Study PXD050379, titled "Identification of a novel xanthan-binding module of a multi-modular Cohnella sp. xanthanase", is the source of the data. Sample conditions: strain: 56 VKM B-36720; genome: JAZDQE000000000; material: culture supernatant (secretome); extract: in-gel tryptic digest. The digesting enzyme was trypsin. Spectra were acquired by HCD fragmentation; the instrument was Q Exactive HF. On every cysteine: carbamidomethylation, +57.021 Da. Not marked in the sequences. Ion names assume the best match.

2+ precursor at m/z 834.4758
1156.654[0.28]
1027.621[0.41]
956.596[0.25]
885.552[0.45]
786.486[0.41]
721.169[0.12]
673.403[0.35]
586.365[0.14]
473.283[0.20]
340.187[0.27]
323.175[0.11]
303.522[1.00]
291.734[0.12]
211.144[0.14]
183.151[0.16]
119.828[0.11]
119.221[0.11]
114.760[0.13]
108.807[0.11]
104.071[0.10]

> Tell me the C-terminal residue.
R, arginine.

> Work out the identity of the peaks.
[(473.283, "y4"), (586.365, "y5 +I"), (673.403, "y6 +S"), (786.486, "y7 +L"), (885.552, "y8 +V"), (956.596, "y9 +A"), (1027.621, "y10 +A"), (1156.654, "y11 +E"), (183.151, "internal-PL-CO"), (211.144, "internal-PL"), (340.187, "internal-PLE")]

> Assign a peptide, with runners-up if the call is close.
SVDPLEAAVLSIGQIR [secure]

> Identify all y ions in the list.
y4, y5, y6, y7, y8, y9, y10 and y11.